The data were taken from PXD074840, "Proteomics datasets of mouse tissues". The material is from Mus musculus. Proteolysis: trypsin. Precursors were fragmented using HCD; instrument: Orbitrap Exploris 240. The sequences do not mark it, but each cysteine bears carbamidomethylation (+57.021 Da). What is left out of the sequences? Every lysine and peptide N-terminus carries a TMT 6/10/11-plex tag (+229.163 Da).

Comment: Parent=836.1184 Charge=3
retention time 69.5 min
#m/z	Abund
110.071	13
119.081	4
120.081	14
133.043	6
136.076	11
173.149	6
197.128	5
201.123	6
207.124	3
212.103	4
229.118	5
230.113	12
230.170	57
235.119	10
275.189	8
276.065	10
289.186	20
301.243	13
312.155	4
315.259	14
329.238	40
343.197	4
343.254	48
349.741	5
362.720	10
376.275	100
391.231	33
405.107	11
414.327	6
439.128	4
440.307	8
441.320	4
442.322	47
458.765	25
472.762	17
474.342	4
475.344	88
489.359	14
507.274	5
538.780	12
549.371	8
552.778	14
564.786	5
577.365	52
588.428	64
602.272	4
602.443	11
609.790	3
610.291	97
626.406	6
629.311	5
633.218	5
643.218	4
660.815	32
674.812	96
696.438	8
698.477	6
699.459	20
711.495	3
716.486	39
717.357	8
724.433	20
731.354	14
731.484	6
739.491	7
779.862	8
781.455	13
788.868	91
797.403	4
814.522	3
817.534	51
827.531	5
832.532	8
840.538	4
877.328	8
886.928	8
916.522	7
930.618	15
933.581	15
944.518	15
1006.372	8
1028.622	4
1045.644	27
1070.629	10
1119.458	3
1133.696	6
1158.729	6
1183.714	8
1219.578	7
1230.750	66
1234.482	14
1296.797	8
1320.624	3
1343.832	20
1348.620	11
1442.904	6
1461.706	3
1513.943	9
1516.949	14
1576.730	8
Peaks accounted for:
376.28	y1
475.34	y2
588.43	y3
716.49	y4
817.53	y5
930.62	y6
1045.64	y7
1158.73	y8
343.25	b1
440.31	b2
577.37	b3
289.19	b3²⁺
724.43	b4
362.72	b4²⁺
781.46	b5
391.23	b5²⁺
944.52	b6
472.76	b6²⁺
552.78	b7²⁺
1219.58	b8
610.29	b8²⁺
1348.62	b9
674.81	b9²⁺
1461.71	b10
731.35	b10²⁺
1576.73	b11
788.87	b11²⁺
698.48	y4-H2O
699.46	y4-NH3
1028.62	y7-NH3
779.86	b11-H2O²⁺
886.93	b13-H2O²⁺
315.26	a1
549.37	a3
696.44	a4
916.52	a6
1320.62	a9
201.12	int(ID-CO)
207.12	int(PH-CO)
212.10	int(TQ-H2O)
229.12	int(ID)
230.11	int(TQ)
235.12	int(PH)
276.07	int(CD)
343.20	int(LTQ)
405.11	int(CDE)
439.13	int(YCD)
602.27	int(PHFGY)
110.07	imm H
120.08	imm F
133.04	imm C(cam)
136.08	imm Y
230.17	intact tag
Best hit: IPHFGYCDEIDLTQLVK [very high]
Formula: C109[13C]8H182N24[15N]2O32S; Calculated monoisotopic mass: 2505.3343 Da; Share of listed intensity explained: 71%; Cleavages seen: 16 of 16; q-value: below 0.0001; Organism: Mus musculus; Measured neutral mass: 2505.333 Da